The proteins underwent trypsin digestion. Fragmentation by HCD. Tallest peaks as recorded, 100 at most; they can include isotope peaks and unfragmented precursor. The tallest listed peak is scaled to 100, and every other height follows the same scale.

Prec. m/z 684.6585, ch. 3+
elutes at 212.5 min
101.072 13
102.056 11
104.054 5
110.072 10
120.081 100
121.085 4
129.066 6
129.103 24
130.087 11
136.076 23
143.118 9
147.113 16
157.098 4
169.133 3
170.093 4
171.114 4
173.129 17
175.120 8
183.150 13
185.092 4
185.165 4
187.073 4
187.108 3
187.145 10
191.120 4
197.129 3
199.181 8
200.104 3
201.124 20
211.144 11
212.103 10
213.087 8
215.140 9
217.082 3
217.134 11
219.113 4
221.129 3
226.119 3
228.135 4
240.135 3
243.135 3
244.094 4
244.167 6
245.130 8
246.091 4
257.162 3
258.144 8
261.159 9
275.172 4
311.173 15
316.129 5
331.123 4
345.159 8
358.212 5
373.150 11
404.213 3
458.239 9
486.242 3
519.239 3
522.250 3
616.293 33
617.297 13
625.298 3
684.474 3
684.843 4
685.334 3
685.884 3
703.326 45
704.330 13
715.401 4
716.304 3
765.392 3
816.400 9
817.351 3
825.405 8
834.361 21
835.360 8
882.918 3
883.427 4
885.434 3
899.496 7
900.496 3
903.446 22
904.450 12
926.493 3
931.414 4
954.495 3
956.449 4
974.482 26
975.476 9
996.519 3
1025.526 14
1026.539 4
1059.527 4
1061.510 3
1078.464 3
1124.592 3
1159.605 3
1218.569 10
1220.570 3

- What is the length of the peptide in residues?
  Its length is 19 residues.

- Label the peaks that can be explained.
  101.072: Imm-Q | 102.056: a1+ | 120.081: Imm-F | 121.085: Imm-F 13C | 129.103: y1-H2O+ | 130.087: y1-NH3+ | 143.118: internal-GL-CO | 147.113: y1+ | 157.098: internal-SP-CO | 171.114: internal-GL | 173.129: internal-LS-CO | 185.092: internal-SP | 187.073: b2+ | 191.120: internal-FA-CO | 201.124: internal-LS | 212.103: internal-NP | 213.087: internal-PD | 217.082: internal-SE | 217.134: internal-PF-CO | 219.113: internal-FA | 244.094: internal-EN | 245.130: internal-PF | 257.162: y2-H2O+ | 258.144: y2-NH3+ | 275.172: y2+ | 316.129: b3-H2O+ | 331.123: internal-SEN | 373.150: b4-H2O+ | 404.213: y3+ | 486.242: b5-H2O+ | 519.239: y4+ | 616.293: y5+ | 617.297: y5+ 13C | 703.326: y6+ | 704.330: y6+ 13C | 816.400: y7+ | 817.351: b8-NH3+ | 834.361: b8+ | 835.360: b8+ 13C | 885.434: y8-H2O+ | 903.446: y8+ | 904.450: y8+ 13C | 931.414: b9+ | 974.482: y9+ | 1078.464: b10+

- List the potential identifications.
  EGFGLSENPFASLSPDEQK, probability 99%

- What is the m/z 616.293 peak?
  m/z 616.293 = y5+; the last 5 residues (PDEQK), charge 1+.